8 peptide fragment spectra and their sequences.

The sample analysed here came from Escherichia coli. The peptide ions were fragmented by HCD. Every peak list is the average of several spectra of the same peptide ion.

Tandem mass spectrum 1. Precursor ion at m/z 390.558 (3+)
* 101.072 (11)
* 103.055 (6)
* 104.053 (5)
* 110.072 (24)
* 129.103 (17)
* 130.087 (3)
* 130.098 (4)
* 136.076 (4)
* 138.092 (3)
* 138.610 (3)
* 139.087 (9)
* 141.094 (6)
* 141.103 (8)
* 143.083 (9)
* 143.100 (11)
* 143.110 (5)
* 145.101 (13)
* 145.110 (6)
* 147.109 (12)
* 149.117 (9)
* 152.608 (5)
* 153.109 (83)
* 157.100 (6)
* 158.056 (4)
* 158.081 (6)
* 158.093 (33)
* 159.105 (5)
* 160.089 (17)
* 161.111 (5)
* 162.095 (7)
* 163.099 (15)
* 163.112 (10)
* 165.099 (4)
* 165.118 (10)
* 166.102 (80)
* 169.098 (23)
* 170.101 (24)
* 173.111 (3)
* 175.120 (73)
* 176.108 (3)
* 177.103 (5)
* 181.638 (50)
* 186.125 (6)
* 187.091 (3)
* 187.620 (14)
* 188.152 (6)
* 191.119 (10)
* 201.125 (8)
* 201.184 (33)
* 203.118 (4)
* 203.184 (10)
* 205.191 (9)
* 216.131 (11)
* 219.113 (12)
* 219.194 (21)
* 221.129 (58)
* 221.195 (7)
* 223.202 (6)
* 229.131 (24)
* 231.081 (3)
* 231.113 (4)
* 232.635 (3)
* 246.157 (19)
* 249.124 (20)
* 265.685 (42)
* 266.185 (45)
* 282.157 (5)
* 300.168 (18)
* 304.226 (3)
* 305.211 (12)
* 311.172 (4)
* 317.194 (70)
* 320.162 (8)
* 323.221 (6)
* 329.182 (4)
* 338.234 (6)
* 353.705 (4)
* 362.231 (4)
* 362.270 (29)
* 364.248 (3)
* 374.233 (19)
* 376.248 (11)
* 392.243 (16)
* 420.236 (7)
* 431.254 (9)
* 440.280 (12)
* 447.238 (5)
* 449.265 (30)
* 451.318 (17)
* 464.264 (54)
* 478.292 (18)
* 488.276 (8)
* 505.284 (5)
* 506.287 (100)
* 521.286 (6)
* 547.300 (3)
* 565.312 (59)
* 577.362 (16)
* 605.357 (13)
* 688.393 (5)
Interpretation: [+304.2054]-SGGVTFAAR
ID confidence: 99%
Order taken from the database: none
Fragment assignments: {"175.120": "y1", "246.157": "y2", "317.194": "y3", "464.264": "y4", "232.635": "y4++", "565.312": "y5", "392.243": "b1", "449.265": "b2", "506.287": "b3", "605.357": "b4", "158.093": "y1-NH3", "229.131": "y2-NH3", "300.168": "y3-NH3", "447.238": "y4-NH3", "547.300": "y5-H2O", "431.254": "b2-H2O", "488.276": "b3-H2O", "688.393": "b5-H2O", "364.248": "a1", "478.292": "a3", "577.362": "a4", "320.162": "internal TFA", "305.211": "tag ion"}

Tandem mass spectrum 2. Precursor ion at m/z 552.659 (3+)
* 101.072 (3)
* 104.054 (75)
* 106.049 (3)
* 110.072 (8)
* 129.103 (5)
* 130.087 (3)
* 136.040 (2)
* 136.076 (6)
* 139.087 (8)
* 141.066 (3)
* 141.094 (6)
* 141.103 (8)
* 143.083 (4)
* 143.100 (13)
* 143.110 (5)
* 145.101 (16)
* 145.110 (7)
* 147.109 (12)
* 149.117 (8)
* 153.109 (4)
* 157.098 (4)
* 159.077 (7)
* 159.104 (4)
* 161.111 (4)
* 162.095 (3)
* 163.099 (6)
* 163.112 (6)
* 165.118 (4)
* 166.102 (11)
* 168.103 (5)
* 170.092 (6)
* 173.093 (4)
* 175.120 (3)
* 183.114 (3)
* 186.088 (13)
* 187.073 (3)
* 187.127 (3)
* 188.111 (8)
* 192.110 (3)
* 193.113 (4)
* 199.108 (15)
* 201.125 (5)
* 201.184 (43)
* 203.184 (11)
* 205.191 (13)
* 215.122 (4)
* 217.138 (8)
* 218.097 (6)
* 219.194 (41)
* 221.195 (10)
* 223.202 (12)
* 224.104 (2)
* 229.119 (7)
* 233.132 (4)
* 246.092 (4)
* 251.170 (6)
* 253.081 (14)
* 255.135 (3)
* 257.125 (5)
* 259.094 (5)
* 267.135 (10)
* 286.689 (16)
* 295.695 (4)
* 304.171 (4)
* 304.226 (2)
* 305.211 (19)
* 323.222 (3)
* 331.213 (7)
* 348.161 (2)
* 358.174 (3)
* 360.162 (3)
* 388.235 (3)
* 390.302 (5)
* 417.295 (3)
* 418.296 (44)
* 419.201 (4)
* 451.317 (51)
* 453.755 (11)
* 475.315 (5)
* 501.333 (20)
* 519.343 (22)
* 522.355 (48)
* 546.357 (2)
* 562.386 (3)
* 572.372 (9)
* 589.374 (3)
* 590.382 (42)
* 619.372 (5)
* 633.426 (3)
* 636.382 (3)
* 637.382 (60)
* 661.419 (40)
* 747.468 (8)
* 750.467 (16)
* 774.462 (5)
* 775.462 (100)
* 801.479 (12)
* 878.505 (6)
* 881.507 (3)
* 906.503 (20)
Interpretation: [+304.2054]-LTAANMLDAK[+304.2054]
ID confidence: 99%
Order taken from the database: none
Fragment assignments: {"451.317": "y1", "522.355": "y2", "637.382": "y3", "750.467": "y4", "881.507": "y5", "418.296": "b1", "519.343": "b2", "590.382": "b3", "661.419": "b4", "775.462": "b5", "906.503": "b6", "619.372": "y3-H2O", "501.333": "b2-H2O", "572.372": "b3-H2O", "390.302": "a1", "562.386": "a3", "633.426": "a4", "747.468": "a5", "878.505": "a6", "143.083": "internal AA", "145.101": "internal TA-CO", "159.077": "internal DA-CO", "173.093": "internal TA", "186.088": "internal AN", "187.073": "internal DA", "201.125": "internal LD-CO", "218.097": "internal NM-CO", "229.119": "internal LD", "246.092": "internal NM", "257.125": "internal AAN", "358.174": "internal TAAN", "360.162": "internal MLD", "104.054": "imm(M)", "305.211": "tag ion"}

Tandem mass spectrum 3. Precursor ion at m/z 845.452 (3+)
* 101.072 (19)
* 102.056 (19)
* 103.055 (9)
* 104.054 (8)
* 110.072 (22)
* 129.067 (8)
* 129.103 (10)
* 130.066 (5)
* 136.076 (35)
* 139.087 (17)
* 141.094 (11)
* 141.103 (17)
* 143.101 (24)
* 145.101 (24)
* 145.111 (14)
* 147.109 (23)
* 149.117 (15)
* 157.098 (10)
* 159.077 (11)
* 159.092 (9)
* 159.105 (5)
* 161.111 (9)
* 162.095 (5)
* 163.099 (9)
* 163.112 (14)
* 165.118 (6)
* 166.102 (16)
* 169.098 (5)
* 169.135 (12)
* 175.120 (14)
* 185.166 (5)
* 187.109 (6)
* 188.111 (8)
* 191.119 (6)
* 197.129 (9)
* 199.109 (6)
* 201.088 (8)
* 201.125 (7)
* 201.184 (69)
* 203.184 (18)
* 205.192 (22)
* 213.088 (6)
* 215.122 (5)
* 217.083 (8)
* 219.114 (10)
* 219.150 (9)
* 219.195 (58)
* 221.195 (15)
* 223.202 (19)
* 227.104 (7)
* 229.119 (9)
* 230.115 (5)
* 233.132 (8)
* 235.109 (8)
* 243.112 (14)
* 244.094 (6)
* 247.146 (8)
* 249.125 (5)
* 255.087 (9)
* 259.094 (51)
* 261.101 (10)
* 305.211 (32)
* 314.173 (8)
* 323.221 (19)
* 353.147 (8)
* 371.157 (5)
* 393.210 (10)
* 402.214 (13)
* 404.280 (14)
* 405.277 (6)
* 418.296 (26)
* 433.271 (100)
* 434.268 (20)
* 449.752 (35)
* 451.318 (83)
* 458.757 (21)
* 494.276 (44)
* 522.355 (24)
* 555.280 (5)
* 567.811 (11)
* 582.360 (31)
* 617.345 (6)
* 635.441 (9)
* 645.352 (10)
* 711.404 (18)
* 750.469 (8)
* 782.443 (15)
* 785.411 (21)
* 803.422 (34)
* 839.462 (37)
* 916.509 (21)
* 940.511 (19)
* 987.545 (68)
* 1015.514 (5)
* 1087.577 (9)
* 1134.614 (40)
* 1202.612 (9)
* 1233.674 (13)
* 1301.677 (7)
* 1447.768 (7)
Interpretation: [+304.2054]-QPDGTIAFVVDFTGAEMK[+304.2054]
ID confidence: 99%
Order taken from the database: P2-D3, G4-T5
Fragment assignments: {"451.318": "y1", "582.360": "y2", "711.404": "y3", "782.443": "y4", "839.462": "y5", "940.511": "y6", "1087.577": "y7", "1202.612": "y8", "1301.677": "y9", "433.271": "b1", "645.352": "b3", "803.422": "b5", "916.509": "b6", "987.545": "b7", "1134.614": "b8", "1233.674": "b9", "1447.768": "b11", "785.411": "b5-H2O", "405.277": "a1", "230.115": "internal TGA", "314.173": "internal VVD", "371.157": "internal PDGT", "555.280": "internal PDGTIA", "101.072": "imm(Q)", "102.056": "imm(E)", "104.054": "imm(M)", "305.211": "tag ion", "434.268": "b1 isotope"}

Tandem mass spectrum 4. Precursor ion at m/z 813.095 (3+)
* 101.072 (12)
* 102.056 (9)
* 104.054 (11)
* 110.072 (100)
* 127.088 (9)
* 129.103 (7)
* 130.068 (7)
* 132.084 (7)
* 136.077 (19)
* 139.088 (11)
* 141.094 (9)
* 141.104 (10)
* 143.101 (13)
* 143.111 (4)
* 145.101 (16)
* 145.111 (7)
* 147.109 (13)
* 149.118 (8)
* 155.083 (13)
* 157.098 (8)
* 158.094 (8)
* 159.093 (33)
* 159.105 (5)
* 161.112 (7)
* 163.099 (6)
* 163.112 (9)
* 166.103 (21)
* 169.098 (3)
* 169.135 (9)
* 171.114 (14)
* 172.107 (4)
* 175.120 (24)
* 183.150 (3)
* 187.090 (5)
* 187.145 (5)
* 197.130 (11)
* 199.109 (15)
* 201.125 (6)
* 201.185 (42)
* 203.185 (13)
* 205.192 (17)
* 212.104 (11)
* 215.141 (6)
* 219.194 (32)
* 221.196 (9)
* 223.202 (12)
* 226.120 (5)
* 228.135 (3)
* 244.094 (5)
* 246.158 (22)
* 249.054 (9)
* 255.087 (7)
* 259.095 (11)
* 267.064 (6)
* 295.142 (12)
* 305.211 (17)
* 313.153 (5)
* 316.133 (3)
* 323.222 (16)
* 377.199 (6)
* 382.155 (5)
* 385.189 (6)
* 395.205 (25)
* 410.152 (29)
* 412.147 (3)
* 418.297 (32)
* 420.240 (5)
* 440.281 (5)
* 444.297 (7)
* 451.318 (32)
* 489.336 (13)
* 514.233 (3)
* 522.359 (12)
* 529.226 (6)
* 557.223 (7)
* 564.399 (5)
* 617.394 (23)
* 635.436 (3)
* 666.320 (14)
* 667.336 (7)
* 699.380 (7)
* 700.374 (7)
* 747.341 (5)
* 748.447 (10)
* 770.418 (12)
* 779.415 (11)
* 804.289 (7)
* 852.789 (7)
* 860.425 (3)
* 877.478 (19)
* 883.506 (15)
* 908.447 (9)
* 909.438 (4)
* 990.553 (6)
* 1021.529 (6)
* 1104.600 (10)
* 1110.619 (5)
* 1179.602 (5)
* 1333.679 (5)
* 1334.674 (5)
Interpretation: [+304.2054]-LAQMEINPGGTLELGVDYGR
ID confidence: 99%
Order taken from the database: P8-G9, G10-T11, G15-D17, Y18-G19
Fragment assignments: {"175.120": "y1", "395.205": "y3", "666.320": "y6", "779.415": "y7", "908.447": "y8", "1021.529": "y9", "1179.602": "y11", "1333.679": "y13", "667.336": "y13++", "418.297": "b1", "489.336": "b2", "617.394": "b3", "748.447": "b4", "877.478": "b5", "990.553": "b6", "1104.600": "b7", "158.094": "y1-NH3", "377.199": "y3-H2O", "212.104": "internal PGG", "313.153": "internal PGGT", "101.072": "imm(Q)", "102.056": "imm(E)", "104.054": "imm(M)", "136.077": "imm(Y)", "305.211": "tag ion", "909.438": "y8 isotope", "1334.674": "y13 isotope"}

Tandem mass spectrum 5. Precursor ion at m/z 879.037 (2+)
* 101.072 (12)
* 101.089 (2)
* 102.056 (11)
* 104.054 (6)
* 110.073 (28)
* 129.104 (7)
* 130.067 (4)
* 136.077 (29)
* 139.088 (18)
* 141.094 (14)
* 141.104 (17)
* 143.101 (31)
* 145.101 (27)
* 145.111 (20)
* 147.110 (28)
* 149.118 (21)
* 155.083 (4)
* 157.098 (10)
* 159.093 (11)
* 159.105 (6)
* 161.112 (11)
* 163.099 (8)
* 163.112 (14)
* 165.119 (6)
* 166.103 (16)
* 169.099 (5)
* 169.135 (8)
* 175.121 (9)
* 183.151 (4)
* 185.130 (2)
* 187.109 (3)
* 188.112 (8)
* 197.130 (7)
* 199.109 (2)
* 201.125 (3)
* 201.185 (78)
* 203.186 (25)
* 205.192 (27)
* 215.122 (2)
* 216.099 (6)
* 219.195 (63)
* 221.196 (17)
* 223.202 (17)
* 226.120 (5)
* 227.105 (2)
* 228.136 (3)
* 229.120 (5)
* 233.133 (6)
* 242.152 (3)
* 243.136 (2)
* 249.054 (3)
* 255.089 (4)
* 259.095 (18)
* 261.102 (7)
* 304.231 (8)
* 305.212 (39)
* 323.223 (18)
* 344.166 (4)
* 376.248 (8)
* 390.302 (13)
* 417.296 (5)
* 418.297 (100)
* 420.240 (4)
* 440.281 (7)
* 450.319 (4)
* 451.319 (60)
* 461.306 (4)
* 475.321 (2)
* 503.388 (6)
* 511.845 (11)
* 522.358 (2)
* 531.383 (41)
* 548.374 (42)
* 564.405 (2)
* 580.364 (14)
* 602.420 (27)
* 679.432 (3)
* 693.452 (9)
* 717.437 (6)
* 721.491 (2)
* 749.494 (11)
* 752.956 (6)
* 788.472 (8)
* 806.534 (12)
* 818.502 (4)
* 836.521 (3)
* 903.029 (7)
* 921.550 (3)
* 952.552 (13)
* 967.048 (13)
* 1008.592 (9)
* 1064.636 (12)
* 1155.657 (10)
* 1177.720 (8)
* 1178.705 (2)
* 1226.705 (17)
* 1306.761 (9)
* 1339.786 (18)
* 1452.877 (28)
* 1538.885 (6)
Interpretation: [+304.2054]-LIAFSDLLEK[+304.2054]
ID confidence: 99%
Order taken from the database: none
Fragment assignments: {"451.319": "y1", "580.364": "y2", "693.452": "y3", "806.534": "y4", "921.550": "y5", "1008.592": "y6", "1155.657": "y7", "1226.705": "y8", "1339.786": "y9", "418.297": "b1", "531.383": "b2", "602.420": "b3", "749.494": "b4", "836.521": "b5", "1064.636": "b7", "1177.720": "b8", "1306.761": "b9", "818.502": "b5-H2O", "390.302": "a1", "503.388": "a2", "721.491": "a4", "102.056": "imm(E)", "305.212": "tag ion", "1178.705": "b8 isotope"}

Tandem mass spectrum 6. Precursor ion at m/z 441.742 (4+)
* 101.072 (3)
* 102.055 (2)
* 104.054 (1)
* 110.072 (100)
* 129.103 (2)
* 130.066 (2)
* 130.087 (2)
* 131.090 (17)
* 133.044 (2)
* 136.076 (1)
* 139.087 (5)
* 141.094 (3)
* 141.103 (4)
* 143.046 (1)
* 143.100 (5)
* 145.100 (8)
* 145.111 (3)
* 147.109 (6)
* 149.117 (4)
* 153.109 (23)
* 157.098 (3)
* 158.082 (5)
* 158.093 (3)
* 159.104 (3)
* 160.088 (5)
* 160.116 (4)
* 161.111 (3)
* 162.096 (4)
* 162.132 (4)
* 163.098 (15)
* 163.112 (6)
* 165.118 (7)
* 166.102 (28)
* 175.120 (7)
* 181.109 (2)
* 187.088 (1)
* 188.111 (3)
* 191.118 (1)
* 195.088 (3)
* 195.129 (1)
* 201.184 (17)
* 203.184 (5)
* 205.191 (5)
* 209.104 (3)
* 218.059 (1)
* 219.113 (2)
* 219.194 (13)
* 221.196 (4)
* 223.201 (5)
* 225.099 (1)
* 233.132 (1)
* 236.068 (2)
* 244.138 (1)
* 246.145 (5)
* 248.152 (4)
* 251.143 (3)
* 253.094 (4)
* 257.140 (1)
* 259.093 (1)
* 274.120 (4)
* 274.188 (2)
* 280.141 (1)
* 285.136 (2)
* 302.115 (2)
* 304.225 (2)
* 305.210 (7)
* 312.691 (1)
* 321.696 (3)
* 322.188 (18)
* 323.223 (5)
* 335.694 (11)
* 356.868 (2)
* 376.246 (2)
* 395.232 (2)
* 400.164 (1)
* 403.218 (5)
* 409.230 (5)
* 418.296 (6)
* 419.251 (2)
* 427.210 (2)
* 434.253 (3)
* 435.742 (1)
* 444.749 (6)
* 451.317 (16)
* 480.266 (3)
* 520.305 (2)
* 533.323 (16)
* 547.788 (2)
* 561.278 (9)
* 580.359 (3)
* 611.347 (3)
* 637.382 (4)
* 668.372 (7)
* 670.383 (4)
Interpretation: [+304.2054]-LDHFAAHGC[+57.0215]K[+304.2054]
ID confidence: 99%
Order taken from the database: none
Fragment assignments: {"451.317": "y1", "611.347": "y2", "668.372": "y3", "403.218": "y4++", "547.788": "y7++", "418.296": "b1", "533.323": "b2", "670.383": "b3", "335.694": "b3++", "409.230": "b4++", "444.749": "b5++", "480.266": "b6++", "435.742": "b5-H2O++", "280.141": "internal AAH", "400.164": "internal DHF", "427.210": "internal HFAA", "110.072": "imm(H)", "133.044": "imm(C(cam))", "305.210": "tag ion"}

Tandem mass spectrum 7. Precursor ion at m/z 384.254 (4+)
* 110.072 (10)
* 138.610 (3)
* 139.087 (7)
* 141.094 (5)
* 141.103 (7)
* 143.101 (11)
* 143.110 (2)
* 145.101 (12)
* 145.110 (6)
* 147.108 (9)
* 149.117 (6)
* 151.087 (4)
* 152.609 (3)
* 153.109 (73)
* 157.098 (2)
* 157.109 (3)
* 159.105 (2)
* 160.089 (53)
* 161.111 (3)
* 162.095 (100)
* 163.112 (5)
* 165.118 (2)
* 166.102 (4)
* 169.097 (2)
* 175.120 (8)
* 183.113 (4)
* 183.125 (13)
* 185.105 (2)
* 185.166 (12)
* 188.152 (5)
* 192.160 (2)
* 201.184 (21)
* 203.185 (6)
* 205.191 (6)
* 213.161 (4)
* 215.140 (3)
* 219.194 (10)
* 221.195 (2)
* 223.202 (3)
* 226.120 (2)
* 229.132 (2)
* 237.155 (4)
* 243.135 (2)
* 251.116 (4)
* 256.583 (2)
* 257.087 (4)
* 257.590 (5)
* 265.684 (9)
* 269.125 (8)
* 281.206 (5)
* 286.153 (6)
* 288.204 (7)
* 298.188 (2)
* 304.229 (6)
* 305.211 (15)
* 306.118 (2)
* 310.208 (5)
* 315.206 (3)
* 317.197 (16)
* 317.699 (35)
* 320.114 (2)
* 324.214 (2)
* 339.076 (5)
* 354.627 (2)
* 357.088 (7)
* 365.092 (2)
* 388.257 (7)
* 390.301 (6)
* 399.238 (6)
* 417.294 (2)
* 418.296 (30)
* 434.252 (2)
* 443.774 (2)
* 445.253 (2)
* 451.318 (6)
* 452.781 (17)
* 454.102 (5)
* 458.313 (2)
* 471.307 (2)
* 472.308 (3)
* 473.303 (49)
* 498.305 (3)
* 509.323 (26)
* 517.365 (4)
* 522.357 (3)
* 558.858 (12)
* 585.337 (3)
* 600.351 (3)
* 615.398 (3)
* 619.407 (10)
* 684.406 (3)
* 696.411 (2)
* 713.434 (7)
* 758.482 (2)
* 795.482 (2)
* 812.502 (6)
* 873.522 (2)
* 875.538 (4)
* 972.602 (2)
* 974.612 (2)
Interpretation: [+304.2054]-IVIERPAK[+304.2054]
ID confidence: 99%
Order taken from the database: none
Fragment assignments: {"451.318": "y1", "522.357": "y2", "619.407": "y3", "310.208": "y3++", "388.257": "y4++", "452.781": "y5++", "509.323": "y6++", "558.858": "y7++", "418.296": "b1", "517.365": "b2", "758.482": "y4-NH3", "443.774": "y5-H2O++", "390.301": "a1", "305.211": "tag ion"}

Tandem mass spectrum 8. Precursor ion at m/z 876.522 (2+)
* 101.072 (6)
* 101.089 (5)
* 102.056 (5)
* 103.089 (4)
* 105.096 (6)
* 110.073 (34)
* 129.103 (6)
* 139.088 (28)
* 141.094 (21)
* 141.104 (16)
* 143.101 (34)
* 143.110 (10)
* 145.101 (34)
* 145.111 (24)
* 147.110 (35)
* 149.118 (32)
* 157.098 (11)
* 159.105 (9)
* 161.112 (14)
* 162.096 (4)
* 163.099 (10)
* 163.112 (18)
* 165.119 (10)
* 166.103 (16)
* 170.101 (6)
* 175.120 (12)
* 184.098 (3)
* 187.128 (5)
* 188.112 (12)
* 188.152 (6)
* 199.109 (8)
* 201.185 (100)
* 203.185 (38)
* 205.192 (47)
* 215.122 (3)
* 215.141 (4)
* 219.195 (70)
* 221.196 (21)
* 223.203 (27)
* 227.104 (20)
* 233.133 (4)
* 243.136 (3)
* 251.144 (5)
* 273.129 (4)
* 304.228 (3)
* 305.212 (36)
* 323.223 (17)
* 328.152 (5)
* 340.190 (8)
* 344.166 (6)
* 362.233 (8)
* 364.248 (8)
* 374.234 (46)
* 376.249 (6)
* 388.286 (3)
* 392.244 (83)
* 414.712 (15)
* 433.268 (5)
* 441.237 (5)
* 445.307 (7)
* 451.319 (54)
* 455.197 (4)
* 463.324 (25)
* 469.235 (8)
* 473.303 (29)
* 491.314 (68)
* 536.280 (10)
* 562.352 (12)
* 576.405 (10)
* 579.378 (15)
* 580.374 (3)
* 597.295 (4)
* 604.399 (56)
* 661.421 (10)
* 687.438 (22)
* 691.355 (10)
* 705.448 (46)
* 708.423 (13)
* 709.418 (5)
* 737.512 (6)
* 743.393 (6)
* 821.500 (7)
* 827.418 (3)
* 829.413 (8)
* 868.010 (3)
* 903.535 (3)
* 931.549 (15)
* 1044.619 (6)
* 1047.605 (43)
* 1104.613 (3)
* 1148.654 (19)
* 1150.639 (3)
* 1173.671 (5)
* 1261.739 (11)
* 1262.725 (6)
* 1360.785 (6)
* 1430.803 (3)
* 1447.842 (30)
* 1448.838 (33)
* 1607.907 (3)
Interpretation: [+304.2054]-SVITPEIEQK[+304.2054]
ID confidence: 99%
Order taken from the database: P5-E6
Fragment assignments: {"451.319": "y1", "579.378": "y2", "708.423": "y3", "821.500": "y4", "1047.605": "y6", "1148.654": "y7", "1261.739": "y8", "1360.785": "y9", "392.244": "b1", "491.314": "b2", "604.399": "b3", "705.448": "b4", "931.549": "b6", "1044.619": "b7", "1173.671": "b8", "562.352": "y2-NH3", "473.303": "b2-H2O", "687.438": "b4-H2O", "364.248": "a1", "463.324": "a2", "576.405": "a3", "868.010": "p-NH3++", "328.152": "internal TPE", "340.190": "internal PEI", "441.237": "internal ITPE", "469.235": "internal PEIE", "597.295": "internal PEIEQ", "101.072": "imm(Q)", "102.056": "imm(E)", "305.212": "tag ion", "580.374": "y2 isotope", "709.418": "y3 isotope", "1262.725": "y8 isotope"}